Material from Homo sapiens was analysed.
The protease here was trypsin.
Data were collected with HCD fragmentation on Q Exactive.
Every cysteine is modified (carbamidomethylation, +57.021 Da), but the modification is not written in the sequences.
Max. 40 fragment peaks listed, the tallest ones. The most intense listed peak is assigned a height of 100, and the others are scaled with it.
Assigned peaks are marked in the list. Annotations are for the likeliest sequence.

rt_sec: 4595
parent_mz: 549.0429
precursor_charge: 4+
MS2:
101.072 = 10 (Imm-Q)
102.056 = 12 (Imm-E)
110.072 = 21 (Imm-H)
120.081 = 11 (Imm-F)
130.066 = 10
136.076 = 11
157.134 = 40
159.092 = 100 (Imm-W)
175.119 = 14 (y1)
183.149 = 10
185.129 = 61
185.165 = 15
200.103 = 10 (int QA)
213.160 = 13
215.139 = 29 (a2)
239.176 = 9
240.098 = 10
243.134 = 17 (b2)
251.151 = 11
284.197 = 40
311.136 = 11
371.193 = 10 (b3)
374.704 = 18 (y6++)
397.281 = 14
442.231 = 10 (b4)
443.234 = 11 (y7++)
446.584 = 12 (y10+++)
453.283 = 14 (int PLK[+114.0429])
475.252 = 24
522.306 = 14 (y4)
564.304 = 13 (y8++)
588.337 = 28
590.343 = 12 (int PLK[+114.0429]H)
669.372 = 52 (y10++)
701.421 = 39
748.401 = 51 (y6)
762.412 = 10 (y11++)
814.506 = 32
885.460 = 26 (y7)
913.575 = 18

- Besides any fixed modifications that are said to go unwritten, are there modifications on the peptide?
  Yes. Modification(s): a diglycine remnant of ubiquitin on K10.

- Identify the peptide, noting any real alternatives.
  LEQAVEWPLK[+114.0429]HPESFIR
P(correct): 0.99

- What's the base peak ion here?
  The peak at m/z 159.092 comes from Imm-W, that is, the immonium ion of tryptophan.

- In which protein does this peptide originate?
  ATPase family gene 2 protein homolog A (AFG2A, Q8NB90), residues 639 to 655.